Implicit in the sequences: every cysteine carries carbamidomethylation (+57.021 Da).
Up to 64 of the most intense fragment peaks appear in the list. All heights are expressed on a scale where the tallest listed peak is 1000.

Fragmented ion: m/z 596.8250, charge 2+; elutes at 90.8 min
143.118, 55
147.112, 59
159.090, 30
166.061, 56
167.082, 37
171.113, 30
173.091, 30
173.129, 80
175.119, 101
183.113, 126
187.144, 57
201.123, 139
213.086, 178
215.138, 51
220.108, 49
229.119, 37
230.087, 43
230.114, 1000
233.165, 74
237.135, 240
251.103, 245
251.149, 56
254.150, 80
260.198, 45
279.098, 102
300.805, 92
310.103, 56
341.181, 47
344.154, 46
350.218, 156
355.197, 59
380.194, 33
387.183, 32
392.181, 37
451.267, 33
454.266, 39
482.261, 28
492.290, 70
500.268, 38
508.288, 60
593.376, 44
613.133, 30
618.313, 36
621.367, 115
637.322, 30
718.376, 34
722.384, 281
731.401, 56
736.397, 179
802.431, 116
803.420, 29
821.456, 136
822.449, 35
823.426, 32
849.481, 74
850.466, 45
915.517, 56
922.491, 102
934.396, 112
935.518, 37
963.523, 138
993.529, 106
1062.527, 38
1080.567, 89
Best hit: VHLTGIDINPN
Posterior probability: 0.90
Could also be: none in contention
Calculated monoisotopic mass: 1191.6248 Da | Mass error: +8.9 ppm | Bonds covered: 8 of 10 | From protein: Fatty acid synthase (Fasn, P12785) | Species: Rattus norvegicus | Measured neutral mass: 1191.635 Da | Residues whose order the peaks leave open: V1-H2, P10-N11
Fragment assignments:
143.118, 55 = unknown
147.112, 59 = unknown
159.090, 30 = unknown
166.061, 56 = unknown
167.082, 37 = unknown
171.113, 30 = unknown
173.091, 30 = unknown
173.129, 80 = unknown
175.119, 101 = unknown
183.113, 126 = unknown
187.144, 57 = unknown
201.123, 139 = unknown
213.086, 178 = y_2-NH3
215.138, 51 = unknown
220.108, 49 = unknown
229.119, 37 = unknown
230.087, 43 = unknown
230.114, 1000 = y_2
233.165, 74 = unknown
237.135, 240 = b_2
251.103, 245 = unknown
251.149, 56 = unknown
254.150, 80 = unknown
260.198, 45 = unknown
279.098, 102 = unknown
300.805, 92 = unknown
310.103, 56 = unknown
341.181, 47 = unknown
344.154, 46 = y_3
350.218, 156 = b_3
355.197, 59 = unknown
380.194, 33 = unknown
387.183, 32 = unknown
392.181, 37 = unknown
451.267, 33 = b_4
454.266, 39 = unknown
482.261, 28 = b_9^2+
492.290, 70 = unknown
500.268, 38 = unknown
508.288, 60 = b_5
593.376, 44 = a_6
613.133, 30 = unknown
618.313, 36 = unknown
621.367, 115 = b_6
637.322, 30 = unknown
718.376, 34 = unknown
722.384, 281 = unknown
731.401, 56 = unknown
736.397, 179 = b_7
802.431, 116 = unknown
803.420, 29 = unknown
821.456, 136 = unknown
822.449, 35 = unknown
823.426, 32 = unknown
849.481, 74 = b_8
850.466, 45 = unknown
915.517, 56 = unknown
922.491, 102 = unknown
934.396, 112 = unknown
935.518, 37 = unknown
963.523, 138 = b_9
993.529, 106 = unknown
1062.527, 38 = unknown
1080.567, 89 = unknown

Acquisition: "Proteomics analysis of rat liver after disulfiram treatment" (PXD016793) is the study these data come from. Source organism: Rattus norvegicus. Experimental condition: strain: Sprague-Dawley; material: liver; treatment: disulfiram; dose: 100 mg/kg body weight; medium: standard diet; time: 12 weeks. Enzyme used for proteolysis: trypsin. The fragmentation method was HCD, and the measurements were made on Q Exactive.